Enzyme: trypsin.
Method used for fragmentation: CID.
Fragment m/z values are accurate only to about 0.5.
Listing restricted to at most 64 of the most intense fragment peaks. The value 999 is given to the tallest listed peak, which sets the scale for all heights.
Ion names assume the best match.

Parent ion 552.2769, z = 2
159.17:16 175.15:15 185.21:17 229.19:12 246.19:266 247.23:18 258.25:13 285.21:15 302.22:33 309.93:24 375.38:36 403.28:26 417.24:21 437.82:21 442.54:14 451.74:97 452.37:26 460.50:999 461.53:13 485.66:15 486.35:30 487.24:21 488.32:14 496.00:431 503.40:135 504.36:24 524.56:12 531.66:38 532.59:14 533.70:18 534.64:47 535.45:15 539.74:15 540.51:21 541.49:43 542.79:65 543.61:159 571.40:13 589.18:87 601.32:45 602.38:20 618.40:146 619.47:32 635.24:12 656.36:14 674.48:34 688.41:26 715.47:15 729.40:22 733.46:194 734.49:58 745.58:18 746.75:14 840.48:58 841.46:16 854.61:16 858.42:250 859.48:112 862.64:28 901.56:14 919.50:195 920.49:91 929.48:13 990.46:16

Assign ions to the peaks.
  246.19 y(2)+
  309.93 y(5)++
  375.38 y(3)+
  460.50 y(7)++
  496.00 y(8)++
  503.40 y(4)+
  504.36 y(4)+ M+1
  543.61 p-H2O++
  618.40 y(5)+
  619.47 y(5)+ M+1
  729.40 b(6)+
  733.46 y(6)+
  734.49 y(6)+ M+1
  840.48 b(7)-H2O+
  858.42 b(7)+
  859.48 b(7)+ M+1
  919.50 y(7)+
  920.49 y(7)+ M+1

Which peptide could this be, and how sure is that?
1. IAWDDKEAR, 99%

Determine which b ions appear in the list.
b6 and b7.

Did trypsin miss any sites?
Yes; the enzyme missed 1, after K6.

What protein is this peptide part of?
Propionyl-CoA carboxylase alpha chain, mitochondrial (CGI_10004931, K1PAY7), residues 177 to 185.